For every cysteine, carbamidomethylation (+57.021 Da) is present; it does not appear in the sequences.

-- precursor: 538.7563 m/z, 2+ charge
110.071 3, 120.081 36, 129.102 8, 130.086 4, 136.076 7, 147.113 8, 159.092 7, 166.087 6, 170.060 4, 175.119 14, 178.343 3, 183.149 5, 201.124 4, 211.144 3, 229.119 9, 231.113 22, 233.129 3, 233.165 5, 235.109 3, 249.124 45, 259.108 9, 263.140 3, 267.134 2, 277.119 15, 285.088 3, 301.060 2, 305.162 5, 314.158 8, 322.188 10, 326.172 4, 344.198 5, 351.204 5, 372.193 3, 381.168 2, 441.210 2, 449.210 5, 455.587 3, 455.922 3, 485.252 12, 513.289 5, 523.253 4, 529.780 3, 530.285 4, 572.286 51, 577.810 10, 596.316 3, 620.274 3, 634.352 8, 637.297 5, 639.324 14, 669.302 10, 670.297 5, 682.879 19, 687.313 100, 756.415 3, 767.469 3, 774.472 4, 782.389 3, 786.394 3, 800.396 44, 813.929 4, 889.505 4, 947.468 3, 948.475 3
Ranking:
1) EFIDSYFR [0.99]
Mass error: +0.5 ppm
Explained intensity: 62%
Cleavages seen: 7 of 7
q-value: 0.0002
Interpreted peaks: 120.081 imm. F | 136.076 imm. Y | 175.119 y1 | 201.124 int(ID-28) | 229.119 int(ID) | 249.124 a2 | 259.108 b2-18 | 277.119 b2 | 305.162 y2-17 | 322.188 y2 | 372.193 b3-18 | 485.252 y3 | 572.286 y4 | 669.302 y5-18 | 687.313 y5 | 782.389 y6-18 | 800.396 y6 | 947.468 y7 | 948.475 y7 iso1

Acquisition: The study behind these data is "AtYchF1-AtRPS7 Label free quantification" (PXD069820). The sample derives from Arabidopsis thaliana. Label-free proteomics of Arabidopsis seedlings overexpressing AtYchF1 or AtRPS7 in their respective knockdown mutant backgrounds. Lines expressing interaction-deficient mutant forms are included to assess the functional significance of the YchF1–RPS7 interaction, with Columbia wild type as a control. The sample: material: whole seedlings; time: 11 days old. The digestion used trypsin. Recorded with HCD fragmentation (instrument: Orbitrap Fusion Lumos).